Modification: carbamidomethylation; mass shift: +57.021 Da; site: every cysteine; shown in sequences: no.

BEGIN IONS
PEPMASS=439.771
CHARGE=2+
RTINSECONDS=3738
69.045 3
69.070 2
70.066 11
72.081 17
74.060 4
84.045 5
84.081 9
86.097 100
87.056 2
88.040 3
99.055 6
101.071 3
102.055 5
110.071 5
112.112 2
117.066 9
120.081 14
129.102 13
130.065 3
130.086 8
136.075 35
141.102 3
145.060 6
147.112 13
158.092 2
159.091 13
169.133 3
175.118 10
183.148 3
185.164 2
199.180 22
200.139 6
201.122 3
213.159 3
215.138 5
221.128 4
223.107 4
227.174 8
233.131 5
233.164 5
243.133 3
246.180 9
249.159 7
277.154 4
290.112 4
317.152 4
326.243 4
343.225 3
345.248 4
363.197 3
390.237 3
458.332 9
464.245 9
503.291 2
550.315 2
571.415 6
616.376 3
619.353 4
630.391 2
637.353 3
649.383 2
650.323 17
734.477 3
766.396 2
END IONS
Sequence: GSYILVVK, 0.99
Modified residues: none; Molecular formula: C42H71N9O11; Monoisotopic mass: 877.5273 Da; Matched intensity: 61%; Cleavages seen: 6 of 7; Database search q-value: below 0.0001; Protein match: Filamin B (FLNB, A0A671XTP3); Protein positions: 2599-2606; Observed mass: 877.527 Da
Peak annotations:
147.112: y1
246.180: y2
345.248: y3
458.332: y4
571.415: y5
734.477: y6
145.060: b2
129.102: y1-H2O
130.086: y1-NH3
290.112: b3-H2O
117.066: a2
185.164: internal-LV-CO
199.180: internal-IL-CO
213.159: internal-LV
227.174: internal-IL
249.159: internal-YI-CO
277.154: internal-YI
326.243: internal-ILV
390.237: internal-YIL
72.081: immonium V
84.081: immonium K-NH3
86.097: immonium L/I
136.075: immonium Y

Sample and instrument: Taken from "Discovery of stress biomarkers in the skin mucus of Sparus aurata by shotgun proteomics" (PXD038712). Origin (species): Sparus aurata. Sample details: material: skin mucus; treatment: hypoxia. Enzyme: trypsin. Run on Q Exactive.